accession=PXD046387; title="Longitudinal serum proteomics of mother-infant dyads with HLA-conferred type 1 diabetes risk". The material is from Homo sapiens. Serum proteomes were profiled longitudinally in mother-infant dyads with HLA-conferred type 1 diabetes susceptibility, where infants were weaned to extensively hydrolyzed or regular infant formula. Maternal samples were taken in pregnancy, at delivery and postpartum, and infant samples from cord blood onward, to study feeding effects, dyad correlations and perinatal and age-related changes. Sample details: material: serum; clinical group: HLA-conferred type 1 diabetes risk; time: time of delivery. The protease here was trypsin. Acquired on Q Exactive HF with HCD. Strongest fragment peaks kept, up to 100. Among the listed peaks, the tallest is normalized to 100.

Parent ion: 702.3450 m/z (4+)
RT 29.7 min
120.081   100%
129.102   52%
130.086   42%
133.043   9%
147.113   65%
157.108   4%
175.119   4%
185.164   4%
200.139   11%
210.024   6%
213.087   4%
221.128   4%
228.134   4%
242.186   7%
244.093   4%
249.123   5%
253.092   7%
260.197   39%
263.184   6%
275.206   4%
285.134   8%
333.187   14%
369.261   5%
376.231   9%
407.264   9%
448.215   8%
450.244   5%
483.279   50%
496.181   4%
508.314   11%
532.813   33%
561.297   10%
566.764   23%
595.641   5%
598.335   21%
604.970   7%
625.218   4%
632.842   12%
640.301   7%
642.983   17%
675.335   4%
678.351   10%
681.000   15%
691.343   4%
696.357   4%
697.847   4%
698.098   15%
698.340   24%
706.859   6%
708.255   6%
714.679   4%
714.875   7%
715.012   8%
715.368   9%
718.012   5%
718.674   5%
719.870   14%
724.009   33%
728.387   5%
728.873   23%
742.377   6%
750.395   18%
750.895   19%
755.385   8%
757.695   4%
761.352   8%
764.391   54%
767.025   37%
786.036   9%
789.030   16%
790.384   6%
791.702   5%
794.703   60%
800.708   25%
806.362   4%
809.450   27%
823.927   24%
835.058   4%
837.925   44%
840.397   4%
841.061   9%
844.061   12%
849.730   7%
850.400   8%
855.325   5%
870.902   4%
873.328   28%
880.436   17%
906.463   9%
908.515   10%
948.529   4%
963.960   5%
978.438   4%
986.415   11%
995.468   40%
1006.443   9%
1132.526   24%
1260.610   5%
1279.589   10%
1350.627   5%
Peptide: RLVRPEVDVMC(cam)TAFHDNEETFLK
Certainty: 99%
Mods: carbamidomethylation on C11
Intensity explained: 65%
Cleavages seen: 18 of 22
Protein: Albumin (ALB, P02768)
Species: Homo sapiens
Specificity: one end was not made by the enzyme
Residues the ladder does not order: R1-V3, P5-E6, V7-D8
Fragment matches:
* 147.113 = y1
* 260.197 = y2
* 407.264 = y3
* 508.314 = y4
* 880.436 = y7
* 995.468 = y8
* 1132.526 = y9
* 566.764 = y9^2
* 1279.589 = y10
* 640.301 = y10^2
* 1350.627 = y11
* 806.362 = y13^2
* 369.261 = b3
* 263.184 = b4^2
* 376.231 = b6^2
* 483.279 = b8^2
* 532.813 = b9^2
* 598.335 = b10^2
* 678.351 = b11^2
* 728.873 = b12^2
* 764.391 = b13^2
* 837.925 = b14^2
* 906.463 = b15^2
* 963.960 = b16^2
* 642.983 = b16^3
* 681.000 = b17^3
* 724.009 = b18^3
* 767.025 = b19^3
* 800.708 = b20^3
* 849.730 = b21^3
* 129.102 = y1-H2O
* 130.086 = y1-NH3
* 242.186 = y2-H2O
* 978.438 = y8-NH3
* 948.529 = b8-NH3
* 719.870 = b12-H2O^2
* 755.385 = b13-H2O^2
* 697.847 = parent-H2O^4
* 698.098 = parent-NH3^4
* 221.128 = internal TF-CO
* 244.093 = internal NE
* 249.123 = internal TF
* 253.092 = internal HD
* 285.134 = internal FH
* 496.181 = internal HDNE
* 120.081 = imm. F
* 133.043 = imm. C(cam)